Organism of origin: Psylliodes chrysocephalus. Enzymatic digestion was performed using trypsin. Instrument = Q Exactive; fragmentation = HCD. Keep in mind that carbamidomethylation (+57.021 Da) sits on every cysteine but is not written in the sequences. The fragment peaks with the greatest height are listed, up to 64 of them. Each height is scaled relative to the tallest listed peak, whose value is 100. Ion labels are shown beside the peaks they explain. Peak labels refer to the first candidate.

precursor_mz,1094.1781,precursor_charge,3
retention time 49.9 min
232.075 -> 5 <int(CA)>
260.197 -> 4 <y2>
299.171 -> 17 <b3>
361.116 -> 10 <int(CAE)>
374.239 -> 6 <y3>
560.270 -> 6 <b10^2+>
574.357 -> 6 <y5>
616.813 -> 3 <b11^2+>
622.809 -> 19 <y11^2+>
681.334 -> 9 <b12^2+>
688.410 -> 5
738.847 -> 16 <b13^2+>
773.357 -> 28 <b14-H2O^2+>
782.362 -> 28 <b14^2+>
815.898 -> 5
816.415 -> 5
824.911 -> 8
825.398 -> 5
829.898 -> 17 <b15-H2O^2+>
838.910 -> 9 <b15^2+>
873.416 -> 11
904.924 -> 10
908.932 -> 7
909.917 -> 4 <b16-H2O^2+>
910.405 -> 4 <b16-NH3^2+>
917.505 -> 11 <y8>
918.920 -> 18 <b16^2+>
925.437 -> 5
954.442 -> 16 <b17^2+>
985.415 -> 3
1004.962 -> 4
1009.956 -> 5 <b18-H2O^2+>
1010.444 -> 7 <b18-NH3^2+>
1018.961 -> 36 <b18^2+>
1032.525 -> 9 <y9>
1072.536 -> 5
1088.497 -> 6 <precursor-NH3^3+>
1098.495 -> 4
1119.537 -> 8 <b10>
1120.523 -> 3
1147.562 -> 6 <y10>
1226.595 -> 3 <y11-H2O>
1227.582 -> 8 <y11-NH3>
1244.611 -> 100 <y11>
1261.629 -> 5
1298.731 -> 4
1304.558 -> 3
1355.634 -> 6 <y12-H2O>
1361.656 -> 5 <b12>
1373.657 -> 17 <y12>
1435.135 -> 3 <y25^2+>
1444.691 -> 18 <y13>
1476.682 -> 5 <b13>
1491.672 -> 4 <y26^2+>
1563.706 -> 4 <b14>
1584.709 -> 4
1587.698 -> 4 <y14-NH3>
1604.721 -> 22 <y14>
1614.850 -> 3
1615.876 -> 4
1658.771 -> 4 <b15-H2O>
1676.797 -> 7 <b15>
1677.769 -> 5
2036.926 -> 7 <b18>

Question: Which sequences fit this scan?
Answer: AVQLNFHDGHLEDSICAEPDDTQNSLNIK
Assignment confidence: near certain

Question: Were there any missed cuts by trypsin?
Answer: No site was missed.

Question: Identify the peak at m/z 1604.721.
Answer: The m/z 1604.721 peak is y14, meaning the last 14 residues (CAEPDDTQNSLNIK), charge 1+.

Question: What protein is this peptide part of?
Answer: Apolipophorin (PSYICH_LOCUS3168, A0A9P0CET2), residues 111 to 139.